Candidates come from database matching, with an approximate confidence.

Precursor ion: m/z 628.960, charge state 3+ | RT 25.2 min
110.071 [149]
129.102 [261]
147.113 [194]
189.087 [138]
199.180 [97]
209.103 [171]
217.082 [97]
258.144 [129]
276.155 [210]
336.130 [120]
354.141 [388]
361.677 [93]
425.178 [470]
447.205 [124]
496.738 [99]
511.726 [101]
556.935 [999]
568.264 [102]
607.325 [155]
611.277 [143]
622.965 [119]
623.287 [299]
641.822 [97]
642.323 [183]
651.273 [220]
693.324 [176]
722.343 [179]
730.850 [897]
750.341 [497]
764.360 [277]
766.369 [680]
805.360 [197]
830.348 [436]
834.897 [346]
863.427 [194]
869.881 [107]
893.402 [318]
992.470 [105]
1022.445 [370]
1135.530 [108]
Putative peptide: SEHAPEVLEEAC[Carbamidomethyl]KEEK
Assignment confidence: very strong
Molecular formula: C78H125N21O31S
Cleavages seen: 11 of 15
Measured neutral mass: 1883.858 Da
Order taken from the database: S1-E2, P5-E6, C12-E14
Peak identities: immonium H at 110.071 | y1-H2O at 129.102 | y1 at 147.113 | a2 at 189.087 | internal HA at 209.103 | b2 at 217.082 | y2-H2O at 258.144 | y2 at 276.155 | b3-H2O at 336.130 | b3 at 354.141 | b4 at 425.178 | y7^2 at 447.205 | b9^2 at 496.738 | y8^2 at 511.726 | y14^3 at 556.935 | y9^2 at 568.264 | precursor-NH3^3 at 623.287 | b6 at 651.273 | y5 at 693.324 | y12-NH3^2 at 722.343 | y12^2 at 730.850 | b7 at 750.341 | y6 at 764.360 | y13^2 at 766.369 | b14^2 at 805.360 | y14^2 at 834.897 | b8 at 863.427 | b15^2 at 869.881 | y7 at 893.402 | b9 at 992.470 | y8 at 1022.445 | y9 at 1135.530

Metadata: Sample conditions: run type: standard. Fragmentation type: HCD. These are synthetic peptides, not a digest.